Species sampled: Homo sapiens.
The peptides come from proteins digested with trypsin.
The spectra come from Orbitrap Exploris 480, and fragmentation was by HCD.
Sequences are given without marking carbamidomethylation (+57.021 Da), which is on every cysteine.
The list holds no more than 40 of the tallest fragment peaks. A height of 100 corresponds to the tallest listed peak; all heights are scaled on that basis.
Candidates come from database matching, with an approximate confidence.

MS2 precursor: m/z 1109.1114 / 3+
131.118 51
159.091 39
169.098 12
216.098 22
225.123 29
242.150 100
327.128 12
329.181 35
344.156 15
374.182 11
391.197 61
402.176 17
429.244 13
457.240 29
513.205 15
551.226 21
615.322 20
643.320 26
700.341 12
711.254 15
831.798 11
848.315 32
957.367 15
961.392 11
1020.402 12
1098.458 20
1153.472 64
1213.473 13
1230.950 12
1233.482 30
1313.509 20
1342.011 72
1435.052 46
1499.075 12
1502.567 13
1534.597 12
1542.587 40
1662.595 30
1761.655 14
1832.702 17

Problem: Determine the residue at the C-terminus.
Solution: F, that is, phenylalanine.

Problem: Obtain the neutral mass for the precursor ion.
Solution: Taking the proton mass 1.00728 off the m/z and then multiplying by 3 gives 3324.312 Da.

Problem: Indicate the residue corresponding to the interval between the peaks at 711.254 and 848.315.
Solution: Observed difference: 137.061. Matching residue: histidine (H). Residue mass: 137.059.

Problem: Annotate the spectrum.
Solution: 242.150 -> b2 | 1342.011 -> y22 2+ | 1153.472 -> y19 2+ | 391.197 -> y4 | 1435.052 -> y23 2+ | 1542.587 -> y26 2+ | 159.091 -> imm W | 329.181 -> b3 | 848.315 -> y7 | 1233.482 -> y20 2+ | 1662.595 -> y13 | 225.123 -> b2-NH3 | 457.240 -> b5 | 643.320 -> b6 | 216.098 -> internal-QS | 551.226 -> y5 | 615.322 -> a6 | 1098.458 -> y9 | 1313.509 -> y21 2+ | 1832.702 -> y15 | 402.176 -> internal-SGAW | 344.156 -> internal-QSGA | 711.254 -> y6 | 1761.655 -> y14 | 1213.473 -> y10 | 429.244 -> a5 | 1502.567 -> y12 | 1020.402 -> b9 | 700.341 -> b7 | 1499.075 -> y25 2+ | 169.098 -> internal-PA | 961.392 -> y8 | 831.798 -> y13 2+

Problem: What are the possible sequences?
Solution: LQSGAWGCCPFTQAVCCEDHIHCCPAGF
Match probability: 99%
Other candidates: none close